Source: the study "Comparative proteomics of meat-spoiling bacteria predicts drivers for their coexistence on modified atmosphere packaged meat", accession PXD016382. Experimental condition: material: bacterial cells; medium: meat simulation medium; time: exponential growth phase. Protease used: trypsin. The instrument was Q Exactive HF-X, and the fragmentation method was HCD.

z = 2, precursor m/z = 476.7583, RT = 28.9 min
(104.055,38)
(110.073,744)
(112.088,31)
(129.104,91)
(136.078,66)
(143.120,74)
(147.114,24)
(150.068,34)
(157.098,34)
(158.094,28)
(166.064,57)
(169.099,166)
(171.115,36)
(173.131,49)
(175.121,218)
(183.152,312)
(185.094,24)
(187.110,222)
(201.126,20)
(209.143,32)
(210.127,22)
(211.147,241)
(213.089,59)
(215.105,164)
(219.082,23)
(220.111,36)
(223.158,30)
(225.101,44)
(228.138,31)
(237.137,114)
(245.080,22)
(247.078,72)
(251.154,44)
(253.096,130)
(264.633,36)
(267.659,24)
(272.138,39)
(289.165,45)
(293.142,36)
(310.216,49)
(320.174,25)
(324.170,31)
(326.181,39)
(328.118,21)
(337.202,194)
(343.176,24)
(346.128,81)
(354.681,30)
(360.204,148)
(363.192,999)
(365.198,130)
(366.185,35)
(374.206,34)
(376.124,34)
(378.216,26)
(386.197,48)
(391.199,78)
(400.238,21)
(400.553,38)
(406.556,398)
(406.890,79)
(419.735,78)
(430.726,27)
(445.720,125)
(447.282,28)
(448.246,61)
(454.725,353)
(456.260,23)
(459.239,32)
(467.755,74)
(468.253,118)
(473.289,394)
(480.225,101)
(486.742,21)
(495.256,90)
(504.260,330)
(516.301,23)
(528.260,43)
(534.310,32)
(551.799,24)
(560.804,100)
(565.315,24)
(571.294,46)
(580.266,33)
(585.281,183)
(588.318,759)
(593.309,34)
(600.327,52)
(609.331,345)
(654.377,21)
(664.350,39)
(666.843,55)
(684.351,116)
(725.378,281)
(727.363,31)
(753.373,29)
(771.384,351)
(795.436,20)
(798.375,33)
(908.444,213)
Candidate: GGLHDLANR
Confidence: confident
Also possible: nothing close
Mods: none | Calculated mass: 951.4886 Da | Share of listed intensity explained: 46% | Cleavages seen: 8 of 8 | Neutral mass: 951.502 Da | Stretches of unproven order: none
Identified fragments:
mz,ion
110.073,Imm-H
112.088,Imm-R-NH3
143.120,int GL-CO
158.094,y1-NH3
171.115,int GL
175.121,y1
210.127,b3-H2O
223.158,int LH-CO
225.101,int HD-CO
228.138,b3
251.154,int LH
253.096,int HD
272.138,y2-NH3
289.165,y2
337.202,a4
343.176,y3-NH3
354.681,y6-NH3²⁺
360.204,y3
363.192,y6²⁺
365.198,b4
419.735,y7²⁺
448.246,y8²⁺
456.260,y4-NH3
467.755,parent-H2O²⁺
473.289,y4
480.225,b5
565.315,a6
571.294,y5-NH3
588.318,y5
593.309,b6
664.350,b7
725.378,y6